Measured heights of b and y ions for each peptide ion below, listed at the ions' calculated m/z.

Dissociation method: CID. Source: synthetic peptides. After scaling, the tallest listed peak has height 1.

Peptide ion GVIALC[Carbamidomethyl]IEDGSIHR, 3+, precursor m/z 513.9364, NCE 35
157.097(0.02) b2+
270.181(0.06) b3+
341.218(0.04) b4+
454.302(0.03) b5+
463.738(0.01) y8++
543.753(0.11) y9++
600.296(0.29) y10++
614.333(0.01) b6+
635.814(0.37) y11++
692.356(1.00) y12++

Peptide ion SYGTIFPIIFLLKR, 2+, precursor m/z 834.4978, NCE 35
251.103(0.03) b2+
303.214(0.01) y2+
308.124(0.02) b3+
409.172(0.05) b4+
416.298(0.03) y3+
500.339(0.05) y8++
522.256(0.05) b5+
529.382(0.03) y4+
573.874(0.12) y9++
630.416(0.09) y10++
669.324(0.04) b6+
676.450(0.09) y5+
680.939(0.07) y11++
709.450(0.21) y12++
789.535(0.09) y6+
790.982(0.08) y13++
902.619(0.03) y7+
992.545(0.02) b9+
999.671(1.00) y8+
1146.740(0.86) y9+
1252.698(0.01) b11+
1259.824(0.11) y10+
1360.871(0.01) y11+
1417.893(0.03) y12+
1493.877(0.01) b13+

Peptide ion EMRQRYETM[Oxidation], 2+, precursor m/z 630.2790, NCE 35
267.101(0.05) y2+
351.179(0.05) b5++
417.191(0.04) b3+
432.711(0.08) b6++
497.232(0.35) b7++
500.237(0.02) y7++
545.250(0.02) b4+
547.756(0.28) b8++
559.207(0.02) y4+
565.758(1.00) y8++
701.351(0.03) b5+
715.308(0.02) y5+
843.367(0.05) y6+

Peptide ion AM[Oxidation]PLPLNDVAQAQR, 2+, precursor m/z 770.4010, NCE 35
374.215(0.02) y3+
429.217(0.14) b4+
502.273(0.04) y4+
556.296(0.19) y10++
573.310(0.05) y5+
639.353(0.03) b6+
661.365(1.00) y12++
672.379(0.03) y6+
734.882(0.03) y13++
753.396(0.08) b7+
787.406(0.03) y7+
868.423(0.01) b8+
901.449(0.05) y8+
967.492(0.02) b9+
1014.533(0.01) y9+
1038.529(0.01) b10+
1111.585(0.57) y10+
1166.587(0.02) b11+
1321.722(0.18) y12+
1365.683(0.02) b13+

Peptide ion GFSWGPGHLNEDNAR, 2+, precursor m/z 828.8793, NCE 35
246.156(0.02) y2+
292.129(0.03) b3+
360.199(0.30) y3+
475.226(0.17) y4+
484.731(0.08) y8++
513.242(0.04) y9++
535.230(0.05) b5+
561.768(0.52) y10++
590.279(0.70) y11++
604.269(0.15) y5+
649.283(0.01) b12++
683.318(0.86) y12++
689.304(0.02) b7+
718.311(0.79) y6+
726.834(0.78) y13++
741.823(0.01) b14++
800.369(0.08) y14++
831.396(0.09) y7+
939.447(0.32) b9+
968.454(0.35) y8+
1025.476(0.16) y9+
1053.490(0.10) b10+
1122.529(1.00) y10+
1179.550(0.77) y11+
1182.533(0.15) b11+
1297.560(0.31) b12+
1365.629(0.06) y12+
1411.603(0.03) b13+
1452.661(0.02) y13+
1482.640(0.08) b14+

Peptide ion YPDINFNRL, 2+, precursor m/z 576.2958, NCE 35
261.123(0.05) b2+
288.203(0.01) y2+
376.150(0.14) b3+
402.246(0.10) y3+
489.234(0.11) b4+
494.764(1.00) y8++
510.749(0.17) b8++
549.314(0.17) y4+
603.277(0.04) b5+
663.357(0.50) y5+
750.346(0.01) b6+
776.441(0.17) y6+
891.468(0.32) y7+
988.521(0.08) y8+

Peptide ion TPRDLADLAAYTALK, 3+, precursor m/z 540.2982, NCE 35
260.197(0.04) y2+
327.682(0.02) b6++
331.234(0.04) y3+
333.695(0.01) y6++
355.209(0.01) b3+
369.213(0.09) y7++
385.196(0.07) b7++
425.755(0.11) y8++
432.282(0.24) y4+
441.738(0.51) b8++
470.236(0.01) b4+
477.256(1.00) b9++
483.269(0.05) y9++
512.775(0.57) b10++
518.787(0.02) y10++
583.320(0.01) b5+
594.306(0.08) b11++
595.345(0.43) y5+
644.830(0.09) b12++
654.357(0.04) b6+
666.382(0.69) y6+
680.349(0.09) b13++
710.893(0.02) y13++
736.891(0.09) b14++
737.419(0.52) y7+
769.384(0.11) b7+
850.503(0.02) y8+
882.468(0.07) b8+
953.505(0.01) b9+
965.530(0.02) y9+

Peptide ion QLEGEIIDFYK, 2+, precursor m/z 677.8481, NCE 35
242.150(0.08) b2+
310.176(0.15) y2+
343.181(0.01) y5++
371.193(0.07) b3+
428.214(0.02) b4+
457.245(0.27) y3+
492.755(0.01) y8++
557.257(0.15) b5+
572.271(0.80) y4+
613.819(0.08) y10++
670.341(0.07) b6+
685.356(0.75) y5+
783.425(0.07) b7+
798.440(1.00) y6+
898.452(0.07) b8+
927.482(0.12) y7+
984.504(0.53) y8+
1045.520(0.05) b9+
1113.546(0.48) y9+
1208.583(0.06) b10+
1226.630(0.02) y10+

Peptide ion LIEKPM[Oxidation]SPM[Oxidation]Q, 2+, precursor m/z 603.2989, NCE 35
227.175(0.40) b2+
294.112(0.06) y2+
356.218(0.23) b3+
391.165(0.45) y3+
408.220(0.01) b7++
456.747(0.01) b8++
478.197(0.21) y4+
484.313(0.22) b4+
490.215(0.36) y8++
530.264(0.35) b9++
546.757(0.15) y9++
581.366(0.11) b5+
625.232(0.02) y5+
722.285(0.67) y6+
728.401(0.21) b6+
815.433(0.48) b7+
850.380(0.60) y7+
912.486(0.04) b8+
979.422(1.00) y8+
1059.521(0.38) b9+
1092.506(0.01) y9+